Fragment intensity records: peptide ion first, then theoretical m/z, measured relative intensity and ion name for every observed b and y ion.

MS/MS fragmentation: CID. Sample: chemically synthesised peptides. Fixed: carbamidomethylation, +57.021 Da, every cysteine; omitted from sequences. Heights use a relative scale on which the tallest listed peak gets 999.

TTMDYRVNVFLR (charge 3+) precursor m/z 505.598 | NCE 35
175.1190   57 y1
203.1026   134 b2
218.1394   1 y3^2
288.2030   6 y2
334.1431   4 b3
374.2292   8 y6^2
384.6709   6 b6^2
434.2051   30 b7^2
435.2714   41 y3
449.1701   52 b4
452.2798   26 y7^2
533.8115   246 y8^2
534.3398   216 y4
540.7607   11 b9^2
591.3250   195 y9^2
612.2334   2 b5
614.2950   4 b10^2
648.3828   31 y5
656.8452   999 y10^2
707.3690   103 y11^2
747.4512   7 y6
768.3345   4 b6
867.4029   2 b7
903.5523   1 y7
981.4459   1 b8
1080.5143   1 b9
1181.6426   1 y9

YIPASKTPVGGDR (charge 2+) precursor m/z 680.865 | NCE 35
277.1547   8 b2
290.1459   1 y2
347.1674   2 y3
351.1825   1 y7^2
374.2074   2 b3
404.1888   5 y4
415.2299   1 y8^2
445.2445   4 b4
458.7460   13 y9^2
479.2738   1 b9^2
494.2645   7 y10^2
503.2572   3 y5
507.7846   1 b10^2
532.2766   7 b5
536.2953   1 b11^2
542.7909   999 y11^2
599.3329   9 y12^2
600.3100   59 y6
660.3715   8 b6
701.3577   74 y7
761.4192   16 b7
829.4526   18 y8
858.4720   1 b8
916.4847   25 y9
957.5404   2 b9
987.5218   9 y10
1014.5618   1 b10
1071.5834   1 b11
1084.5746   83 y11
1186.6102   11 b12
1197.6586   1 y12

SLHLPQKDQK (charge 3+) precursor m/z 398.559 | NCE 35
138.0893   3 y2^2
147.1128   8 y1
201.1234   44 b2
226.1368   7 b4^2
275.1714   178 y2
338.1823   56 b3
372.2060   48 y6^2
390.1983   73 y3
402.7400   11 b7^2
428.7480   70 y7^2
451.2664   102 b4
460.2534   999 b8^2
497.2774   532 y8^2
518.2933   24 y4
524.2827   28 b9^2
548.3191   11 b5
553.8195   7 y9^2
646.3519   2 y5
676.3777   17 b6
743.4046   49 y6
804.4727   2 b7
856.4887   4 y7
919.4996   1 b8

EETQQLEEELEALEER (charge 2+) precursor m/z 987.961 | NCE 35
304.1616   135 y2
360.1401   7 b3
433.2041   656 y3
488.1987   22 b4
494.7509   2 y8^2
546.2882   478 y4
616.2573   76 b5
617.3253   999 y5
729.3414   220 b6
746.3679   712 y6
808.3941   91 y13^2
858.3840   342 b7
858.9180   342 y14^2
859.4520   664 y7
923.4393   14 y15^2
1116.4691   207 b9
1117.5371   826 y9
1229.5532   285 b10
1246.5797   971 y10
1358.5958   399 b11
1359.6638   707 y11
1429.6329   311 b12
1487.7224   222 y12
1542.7169   514 b13
1615.7810   29 y13
1671.7595   102 b14
1716.8286   10 y14
1800.8021   20 b15